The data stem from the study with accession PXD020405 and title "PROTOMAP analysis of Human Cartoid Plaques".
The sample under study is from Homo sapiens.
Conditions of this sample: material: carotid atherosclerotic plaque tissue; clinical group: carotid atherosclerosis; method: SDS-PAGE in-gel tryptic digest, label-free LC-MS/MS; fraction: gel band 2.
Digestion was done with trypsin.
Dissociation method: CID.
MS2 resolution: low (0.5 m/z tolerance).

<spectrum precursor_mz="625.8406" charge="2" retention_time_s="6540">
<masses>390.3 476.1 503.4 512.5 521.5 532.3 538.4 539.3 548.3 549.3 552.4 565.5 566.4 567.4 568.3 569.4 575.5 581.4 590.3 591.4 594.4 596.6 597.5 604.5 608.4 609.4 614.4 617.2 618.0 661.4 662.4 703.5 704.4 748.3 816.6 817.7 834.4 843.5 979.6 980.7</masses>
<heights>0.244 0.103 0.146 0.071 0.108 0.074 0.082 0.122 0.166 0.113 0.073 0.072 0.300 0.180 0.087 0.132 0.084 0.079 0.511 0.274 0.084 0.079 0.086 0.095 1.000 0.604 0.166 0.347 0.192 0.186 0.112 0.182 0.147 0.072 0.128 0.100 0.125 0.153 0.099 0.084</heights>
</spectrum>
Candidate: N(deam)GVYLLSLSQR, probability 99%
Chemical formula: C55H91N15O18 | Calculated mass: 1249.6667 Da | Mass error: -0.0 ppm | Explained intensity: 32% | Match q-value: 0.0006 | From protein: GRIP and coiled-coil domain-containing protein 2 (GCC2, Q8IWJ2) | Taxon: Homo sapiens | Residues whose order the peaks leave open: N1-V3, S9-R11
Peak identities:
* 390.3 = y(3)
* 503.4 = y(4)
* 548.3 = b(5)
* 590.3 = y(5)
* 617.2 = parent-H2O^2
* 661.4 = b(6)
* 703.5 = y(6)
* 748.3 = b(7)
* 816.6 = y(7)
* 843.5 = b(8)-H2O
* 979.6 = y(8)